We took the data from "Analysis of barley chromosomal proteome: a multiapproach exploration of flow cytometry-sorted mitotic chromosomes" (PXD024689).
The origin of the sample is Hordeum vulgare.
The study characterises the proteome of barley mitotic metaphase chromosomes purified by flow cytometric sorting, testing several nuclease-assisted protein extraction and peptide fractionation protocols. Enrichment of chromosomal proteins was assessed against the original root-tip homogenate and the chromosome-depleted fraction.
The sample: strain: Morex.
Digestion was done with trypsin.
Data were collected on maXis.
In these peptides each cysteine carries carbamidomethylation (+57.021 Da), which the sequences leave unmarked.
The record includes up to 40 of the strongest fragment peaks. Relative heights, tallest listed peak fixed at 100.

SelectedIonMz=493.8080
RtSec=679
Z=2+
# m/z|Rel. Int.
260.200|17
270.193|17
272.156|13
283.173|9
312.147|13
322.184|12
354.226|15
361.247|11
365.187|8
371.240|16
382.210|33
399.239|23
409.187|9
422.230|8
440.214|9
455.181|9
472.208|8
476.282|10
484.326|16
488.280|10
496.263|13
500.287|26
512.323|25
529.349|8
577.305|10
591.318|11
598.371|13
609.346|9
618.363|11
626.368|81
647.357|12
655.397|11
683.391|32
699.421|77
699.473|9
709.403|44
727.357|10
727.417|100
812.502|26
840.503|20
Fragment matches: 260.200: y2, 270.193: b2, 361.247: y3, 371.240: a3, 382.210: b3-NH3, 399.239: b3, 484.326: a4, 512.323: b4, 598.371: a5, 609.346: b5-NH3, 626.368: b5, 699.421: y6-H2O, 709.403: b6-H2O, 727.417: b6, 812.502: a7, 840.503: b7
Candidate: LRELNTLK
Posterior probability: 99%
Modifications: none; Formula: C43H79N13O13; Precursor mass error: +9.5 ppm; Matched intensity: 65%